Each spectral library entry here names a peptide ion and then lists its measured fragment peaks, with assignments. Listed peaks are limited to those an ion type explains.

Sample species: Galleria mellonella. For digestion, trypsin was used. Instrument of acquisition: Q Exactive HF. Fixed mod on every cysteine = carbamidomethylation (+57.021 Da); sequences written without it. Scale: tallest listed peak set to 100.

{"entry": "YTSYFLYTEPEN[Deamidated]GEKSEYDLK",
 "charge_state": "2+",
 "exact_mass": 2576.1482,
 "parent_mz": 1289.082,
 "mzs": [223.109, 237.124, 247.108, 251.103, 260.198, 261.160, 265.118, 311.139, 334.140, 352.151, 375.224, 380.161, 398.173, 424.225, 497.203, 499.218, 538.287, 634.289, 644.268, 662.286, 754.360, 757.358, 775.366, 882.455, 920.417, 1011.486, 1068.524, 1150.469, 1165.534, 1183.548, 1391.632, 1409.644, 1520.664, 1538.704, 1621.713, 1639.745, 1802.796, 1915.889],
 "intensities": [6, 5, 9, 7, 17, 6, 7, 11, 27, 11, 6, 7, 16, 8, 10, 10, 10, 9, 13, 6, 18, 16, 9, 9, 6, 5, 57, 24, 7, 36, 19, 100, 15, 13, 7, 33, 28, 12],
 "annotation": ["int. SY-CO", "a2", "b2-H2O", "int. SY", "y2", "int. FL", "b2", "int. YF", "b3-H2O", "b3", "y3", "int. SYF-H2O", "int. SYF", "int. YFL", "b4-H2O", "int. TSYF", "y4", "a5", "b5-H2O", "b5", "y6", "b6-H2O", "b6", "y7", "b7-H2O", "y8", "y9", "b19-H2O++", "y10-H2O", "y10", "y12-H2O", "y12", "y13-H2O", "y13", "y14-H2O", "y14", "y15", "y16"]}
Estimated probability: 98%